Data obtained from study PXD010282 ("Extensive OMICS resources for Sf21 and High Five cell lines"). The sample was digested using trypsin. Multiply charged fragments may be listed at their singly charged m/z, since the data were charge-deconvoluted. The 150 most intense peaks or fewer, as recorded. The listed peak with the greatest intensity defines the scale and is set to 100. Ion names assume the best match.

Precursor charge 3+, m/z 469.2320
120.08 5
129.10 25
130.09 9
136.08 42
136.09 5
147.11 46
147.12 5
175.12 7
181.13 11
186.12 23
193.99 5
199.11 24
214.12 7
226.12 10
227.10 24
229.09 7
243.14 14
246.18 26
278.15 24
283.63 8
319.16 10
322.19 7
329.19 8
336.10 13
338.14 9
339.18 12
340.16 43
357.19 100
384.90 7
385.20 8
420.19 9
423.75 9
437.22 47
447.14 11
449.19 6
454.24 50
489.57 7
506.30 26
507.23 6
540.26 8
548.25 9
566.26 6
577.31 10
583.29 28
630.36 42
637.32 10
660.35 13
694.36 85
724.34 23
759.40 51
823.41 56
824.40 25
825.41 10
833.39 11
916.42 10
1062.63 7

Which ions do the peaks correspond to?
129.10  y1-H2O
130.09  y1-NH3
147.11  y1
199.11  internal PE-CO
226.12  b2-NH3
227.10  internal PE
229.09  internal NN
243.14  b2
246.18  y2
283.63  b5-NH3^2+
329.19  a3
336.10  internal GMM[+15.9949]
339.18  b3-H2O
340.16  b3-NH3
357.19  b3
437.22  b4-NH3
449.19  internal GMM[+15.9949]L
454.24  b4
506.30  y4
566.26  b5-NH3
583.29  b5
630.36  y6-CH4SO
694.36  y6
759.40  y7-CH4SO
823.41  y7

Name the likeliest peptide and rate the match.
{"KNNPEEGMM[+15.9949]LVK": "90%", "KNNPEEGM[+15.9949]MLVK": "5%"}
The site of the modification is ambiguous.

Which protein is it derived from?
Phosphoribosylformylglycinamidine synthase (LOC113502690, A0A7E5WHE2, Trichoplusia ni), residues 491 to 502; the same sequence is also encoded elsewhere (other genes: 1).

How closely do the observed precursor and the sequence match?
Compared with the calculated m/z (469.2320), the error amounts to 0.0 ppm.